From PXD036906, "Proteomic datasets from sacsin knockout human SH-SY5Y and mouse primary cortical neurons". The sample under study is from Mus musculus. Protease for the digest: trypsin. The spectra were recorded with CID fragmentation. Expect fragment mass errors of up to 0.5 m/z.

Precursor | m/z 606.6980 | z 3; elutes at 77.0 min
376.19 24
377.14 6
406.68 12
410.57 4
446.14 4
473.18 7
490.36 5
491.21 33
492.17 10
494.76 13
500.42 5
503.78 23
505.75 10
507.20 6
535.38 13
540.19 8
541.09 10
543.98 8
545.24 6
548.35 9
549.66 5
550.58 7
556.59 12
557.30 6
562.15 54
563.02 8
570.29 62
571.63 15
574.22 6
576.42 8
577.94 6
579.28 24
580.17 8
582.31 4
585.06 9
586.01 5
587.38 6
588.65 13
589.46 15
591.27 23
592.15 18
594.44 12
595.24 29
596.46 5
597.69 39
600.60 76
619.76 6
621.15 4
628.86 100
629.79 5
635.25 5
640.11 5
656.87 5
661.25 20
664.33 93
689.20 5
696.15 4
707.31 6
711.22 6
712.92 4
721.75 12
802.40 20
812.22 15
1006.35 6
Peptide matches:
* (+229.16)-SPLIATPTFVADK(+229.16) (confidence 0.99)
Chemical formula: C79[13C]8H142N16[15N]2O23 | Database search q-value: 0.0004 | Protein match: Nuclear receptor subfamily 2 group C member 2 (Nr2c2, P49117) | Neutral mass: 1817.072 Da | Order not fixed by the main ion series: S1-A5, P7-T8
Ion assignments:
b10^2+: 628.86
b11^2+: 664.33
p-18^3+: 600.60
b9-18^2+: 570.29
y3: 562.15
y2: 491.21
y1: 376.19
b9^2+: 579.28
y7^2+: 503.78
y4: 661.25
b6: 812.22
y7-18^2+: 494.76
b12^2+: 721.75
b6^2+: 406.68
y2 isotope: 492.17
b8^2+: 505.75
y3 isotope: 563.02
y2-18: 473.18
y7: 1006.35
y1 isotope: 377.14
b5: 711.22